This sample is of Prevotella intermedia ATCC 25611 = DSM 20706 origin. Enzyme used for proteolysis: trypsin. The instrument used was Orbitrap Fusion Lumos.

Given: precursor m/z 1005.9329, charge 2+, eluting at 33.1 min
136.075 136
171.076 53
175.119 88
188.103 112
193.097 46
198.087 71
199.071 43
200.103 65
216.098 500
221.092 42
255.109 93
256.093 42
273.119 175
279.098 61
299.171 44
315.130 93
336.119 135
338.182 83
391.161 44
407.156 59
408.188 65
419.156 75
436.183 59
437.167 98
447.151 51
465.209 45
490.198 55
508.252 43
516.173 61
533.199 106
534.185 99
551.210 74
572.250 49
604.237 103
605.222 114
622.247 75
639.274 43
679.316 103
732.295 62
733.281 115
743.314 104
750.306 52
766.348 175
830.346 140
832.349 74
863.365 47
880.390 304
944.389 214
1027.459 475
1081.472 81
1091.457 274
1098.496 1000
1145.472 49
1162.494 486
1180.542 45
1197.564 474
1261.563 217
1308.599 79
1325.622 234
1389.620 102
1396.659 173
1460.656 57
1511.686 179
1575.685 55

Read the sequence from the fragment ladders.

With a charge of 2+, the precursor at m/z 1005.9329 amounts to 2009.851 Da as a neutral molecule.

y series, C-terminal end first, starting from the mass of water plus a proton (19.018):
y1 175.119: +156.101 = R
y2 338.182: +163.063 = Y
y4 572.250: +234.068 = possibly M(+15.99) + S
y6 743.314: +171.064 = possibly G + N
y7 830.346: +87.032 = S
y8 944.389: +114.043 = N
y9 1091.457: +147.068 = F
y10 1162.494: +71.037 = A
y11 1261.563: +99.069 = V
y12 1389.620: +128.057 = Q
y13 1460.656: +71.036 = A
y14 1575.685: +115.029 = D
Going from the last y ion to the whole peptide (MH+): 435.17 = a stretch that the mass alone does not identify

The b-ion series, read from the N-terminus, with a start of 1.007 (one proton):
b2 216.098: +215.091 = possibly N + T, or Q + S
b3 273.119: +57.021 = G
b4 436.183: +163.064 = Y
b5 551.210: +115.027 = D
b6 622.247: +71.037 = A
b7 750.306: +128.059 = Q

That gives <gap 215.091>GYDAQVAFNS<gap 171.064><gap 234.068>YR; these steps do not settle the rest.

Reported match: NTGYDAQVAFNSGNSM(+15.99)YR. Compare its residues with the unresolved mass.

- NT: calculated 215.091, observed 215.091
- GN: calculated 171.064, observed 171.064
- SM(+15.99): calculated 234.067, observed 234.068
The peptide's calculated mass is 2009.854 Da.

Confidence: 99%
Ions assigned: y10-CH4SO 1098.50; b2 216.10; y10 1162.49; y9-CH4SO 1027.46; y11-CH4SO 1197.56; y8-CH4SO 880.39; y9 1091.46; y12-CH4SO 1325.62; y11 1261.56; y8 944.39; y14-CH4SO 1511.69; b3 273.12; y7-CH4SO 766.35; y13-CH4SO 1396.66; y7 830.35; imm Y 136.08; GYD internal 336.12; b7-NH3 733.28; b6-NH3 605.22; a2 188.10; b5-H2O 533.20; y6 743.31; y6-CH4SO 679.32; b6-H2O 604.24; y12 1389.62; b5-NH3 534.19; TGYD internal 437.17; b3-H2O 255.11; DAQ internal 315.13; y1 175.12; y2 338.18; b4-NH3 419.16; b6 622.25; b8-NH3 832.35; b5 551.21; b2-H2O 198.09; a4 408.19; AQ internal 200.10; b7-H2O 732.30; YD internal 279.10; GYDA internal 407.16; b4 436.18; y13 1460.66; y14 1575.69; b7 750.31; y10-NH3 1145.47; y4 572.25; GY-CO internal 193.10; AQV internal 299.17; b2-NH3 199.07; y4-CH4SO 508.25; b3-NH3 256.09; GY internal 221.09